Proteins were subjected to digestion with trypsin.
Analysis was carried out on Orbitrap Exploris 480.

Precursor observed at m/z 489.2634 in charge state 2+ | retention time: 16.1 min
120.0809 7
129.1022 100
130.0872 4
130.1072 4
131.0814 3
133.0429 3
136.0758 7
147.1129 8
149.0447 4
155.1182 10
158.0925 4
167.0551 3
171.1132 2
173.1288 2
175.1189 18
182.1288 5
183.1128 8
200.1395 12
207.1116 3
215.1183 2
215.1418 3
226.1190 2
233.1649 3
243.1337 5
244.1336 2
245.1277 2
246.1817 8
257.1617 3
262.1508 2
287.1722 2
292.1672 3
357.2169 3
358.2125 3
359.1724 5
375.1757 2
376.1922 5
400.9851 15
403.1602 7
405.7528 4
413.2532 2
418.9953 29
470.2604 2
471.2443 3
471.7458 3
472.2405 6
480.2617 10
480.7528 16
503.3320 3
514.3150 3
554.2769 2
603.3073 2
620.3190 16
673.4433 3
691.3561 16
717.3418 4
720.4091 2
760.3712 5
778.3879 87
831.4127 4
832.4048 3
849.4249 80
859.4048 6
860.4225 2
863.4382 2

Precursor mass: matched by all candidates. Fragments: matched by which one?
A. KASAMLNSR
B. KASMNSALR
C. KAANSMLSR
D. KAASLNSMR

Best fit: A
Matches (b and y ions) = 11 for A, 6 for B, 5 for C and 6 for D.

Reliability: 99%
Peak identities: 158.0925 = y1-17, 175.1189 = y1, 182.1288 = b2-18, 183.1128 = b2-17, 200.1395 = b2, 245.1277 = b5^2, 262.1508 = y2, 287.1722 = b3, 358.2125 = b4, 359.1724 = internal-MLN, 376.1922 = y3, 480.2617 = precursor-18^2, 480.7528 = precursor-17^2, 620.3190 = y5, 691.3561 = y6, 760.3712 = y7-18, 778.3879 = y7, 831.4127 = y8-18, 832.4048 = y8-17, 849.4249 = y8